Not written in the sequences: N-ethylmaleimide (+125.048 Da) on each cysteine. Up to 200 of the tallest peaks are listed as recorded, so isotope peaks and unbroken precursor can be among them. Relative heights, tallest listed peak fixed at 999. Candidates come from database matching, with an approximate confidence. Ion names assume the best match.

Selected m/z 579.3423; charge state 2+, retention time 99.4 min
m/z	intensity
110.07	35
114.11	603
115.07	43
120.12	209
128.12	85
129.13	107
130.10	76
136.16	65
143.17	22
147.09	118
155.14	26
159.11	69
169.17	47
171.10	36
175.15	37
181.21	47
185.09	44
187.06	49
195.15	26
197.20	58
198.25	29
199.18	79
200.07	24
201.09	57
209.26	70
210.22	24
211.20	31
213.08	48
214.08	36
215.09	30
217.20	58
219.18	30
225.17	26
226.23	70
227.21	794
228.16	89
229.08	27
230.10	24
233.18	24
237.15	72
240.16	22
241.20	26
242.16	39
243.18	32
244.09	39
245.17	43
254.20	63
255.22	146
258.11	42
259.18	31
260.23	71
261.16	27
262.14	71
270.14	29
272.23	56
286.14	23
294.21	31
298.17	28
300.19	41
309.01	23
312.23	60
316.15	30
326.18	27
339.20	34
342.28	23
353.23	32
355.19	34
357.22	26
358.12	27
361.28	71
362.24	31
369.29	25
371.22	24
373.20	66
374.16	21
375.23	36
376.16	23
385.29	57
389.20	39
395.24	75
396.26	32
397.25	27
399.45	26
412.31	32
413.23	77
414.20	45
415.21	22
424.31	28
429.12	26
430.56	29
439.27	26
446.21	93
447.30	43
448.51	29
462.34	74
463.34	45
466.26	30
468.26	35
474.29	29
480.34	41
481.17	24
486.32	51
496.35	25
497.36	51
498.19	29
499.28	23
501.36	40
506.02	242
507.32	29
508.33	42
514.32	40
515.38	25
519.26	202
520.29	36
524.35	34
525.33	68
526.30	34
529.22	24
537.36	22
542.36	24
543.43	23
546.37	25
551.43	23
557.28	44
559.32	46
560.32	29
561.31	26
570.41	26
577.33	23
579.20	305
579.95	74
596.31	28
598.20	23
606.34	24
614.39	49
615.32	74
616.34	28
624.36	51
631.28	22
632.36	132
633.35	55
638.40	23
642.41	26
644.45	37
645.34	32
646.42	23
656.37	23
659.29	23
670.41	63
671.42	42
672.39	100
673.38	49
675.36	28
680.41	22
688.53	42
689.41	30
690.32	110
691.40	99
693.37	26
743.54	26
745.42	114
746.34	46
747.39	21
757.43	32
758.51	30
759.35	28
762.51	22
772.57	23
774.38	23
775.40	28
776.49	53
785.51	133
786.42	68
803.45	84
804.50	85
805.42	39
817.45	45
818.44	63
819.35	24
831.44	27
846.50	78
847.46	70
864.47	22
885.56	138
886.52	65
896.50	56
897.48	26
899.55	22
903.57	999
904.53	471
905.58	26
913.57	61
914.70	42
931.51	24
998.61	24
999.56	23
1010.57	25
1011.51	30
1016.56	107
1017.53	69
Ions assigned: [(147.09, "y1"), (262.14, "y2"), (361.28, "y3"), (462.34, "y4"), (519.26, "y5"), (632.36, "y6"), (745.42, "y7"), (846.50, "y8"), (903.57, "y9"), (1016.56, "y10"), (255.22, "b2"), (312.23, "b3"), (413.23, "b4"), (896.50, "b9"), (129.13, "y1-H2O"), (885.56, "y9-H2O"), (237.15, "b2-H2O"), (294.21, "b3-H2O"), (395.24, "b4-H2O"), (508.33, "b5-H2O"), (114.11, "a1"), (227.21, "a2"), (520.29, "y5 isotope"), (633.35, "y6 isotope"), (746.34, "y7 isotope"), (897.48, "b9 isotope"), (904.53, "y9 isotope"), (1017.53, "y10 isotope")]
Top hit: [+42.0106]-VIGTLLGTVDK (confidence 75%)
Observed mass: 1156.670 Da

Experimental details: Species listed for the study: Homo sapiens and Mus musculus. Sample conditions: extract: in-gel tryptic digest. Proteolytic enzyme: trypsin. Data were collected with HCD fragmentation on Orbitrap Fusion Lumos. Expect fragment mass errors of up to 0.5 m/z.